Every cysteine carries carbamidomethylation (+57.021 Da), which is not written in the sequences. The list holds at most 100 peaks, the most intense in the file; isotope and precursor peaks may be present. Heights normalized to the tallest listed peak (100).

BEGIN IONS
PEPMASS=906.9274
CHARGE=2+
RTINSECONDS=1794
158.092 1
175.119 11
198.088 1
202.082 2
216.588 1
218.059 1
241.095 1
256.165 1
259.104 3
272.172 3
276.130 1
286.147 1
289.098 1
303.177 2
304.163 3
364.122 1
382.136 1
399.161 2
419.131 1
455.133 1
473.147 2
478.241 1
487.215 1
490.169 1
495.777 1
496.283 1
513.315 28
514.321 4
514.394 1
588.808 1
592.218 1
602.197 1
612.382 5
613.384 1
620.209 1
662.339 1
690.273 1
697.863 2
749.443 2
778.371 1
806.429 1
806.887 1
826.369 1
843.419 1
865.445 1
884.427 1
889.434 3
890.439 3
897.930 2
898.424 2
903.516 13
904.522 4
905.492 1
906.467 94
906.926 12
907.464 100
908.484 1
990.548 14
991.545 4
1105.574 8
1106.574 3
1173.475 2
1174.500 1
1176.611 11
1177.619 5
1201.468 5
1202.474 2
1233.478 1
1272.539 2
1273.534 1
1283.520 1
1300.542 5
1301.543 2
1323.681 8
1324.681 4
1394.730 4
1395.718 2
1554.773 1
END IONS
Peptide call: SNGCAFADSPGHVPIQR, 0.99
Modified residues: only the fixed ones
Chemical formula: C76H117N25O25S
Intensity explained: 43%
Species: Frankia alni
Measured neutral mass: 1811.840 Da
Annotation:
y1: 175.12
y2: 303.18
y4: 513.32
y5: 612.38
y6: 749.44
y8: 903.52
y9: 990.55
y9++: 495.78
y10: 1105.57
y11: 1176.61
y11++: 588.81
y12: 1323.68
y12++: 662.34
y13++: 697.86
b2: 202.08
b3: 259.10
b4: 419.13
b5: 490.17
b12: 1201.47
b13: 1300.54
y1-NH3: 158.09
y2-NH3: 286.15
y4-NH3: 496.28
b3-H2O: 241.10
b5-NH3: 473.15
b6-NH3: 620.21
b7-H2O: 690.27
b13-NH3: 1283.52
a12: 1173.48
a13: 1272.54
prec++: 906.93
internal-GC: 218.06
internal-GCA: 289.10
y4 iso1: 514.32
y5 iso1: 613.38
y8 iso1: 904.52
y9 iso1: 991.55
y10 iso1: 1106.57
y11 iso1: 1177.62
b12 iso1: 1202.47
a13 iso1: 1273.53
b13 iso1: 1301.54
y12 iso1: 1324.68

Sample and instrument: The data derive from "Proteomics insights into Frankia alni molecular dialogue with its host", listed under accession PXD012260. The sample was prepared from Frankia alni ACN14a. Recorded for this sample: strain: ACN14a. Digestion protease: trypsin. Source instrument: Q Exactive.